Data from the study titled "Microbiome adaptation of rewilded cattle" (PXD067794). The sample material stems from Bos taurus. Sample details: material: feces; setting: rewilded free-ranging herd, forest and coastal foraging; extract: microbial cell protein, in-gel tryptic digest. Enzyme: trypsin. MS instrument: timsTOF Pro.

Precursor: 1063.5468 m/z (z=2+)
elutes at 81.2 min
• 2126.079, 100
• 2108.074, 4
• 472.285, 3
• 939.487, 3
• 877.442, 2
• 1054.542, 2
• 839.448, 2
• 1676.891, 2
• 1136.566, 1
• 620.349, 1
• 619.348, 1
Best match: FTNSPTFLEVLEEFPSLR (confidence 90%)
Modifications: none | Molecular formula: C99H148N22O30 | Calculated mass: 2125.0732 Da | Bonds covered: 6 of 17 | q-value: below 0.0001 | Protein match: Nitric oxide synthase, inducible (NOS2, Q27995) | Protein positions: 873-890
Ion assignments:
ion	m/z
y_4	472.285
y_5	619.348
y_7	877.442
y_14	1676.891
y_16(2+)	939.487
b_10	1136.566
prec-H2O(2+)	1054.542
prec	2126.079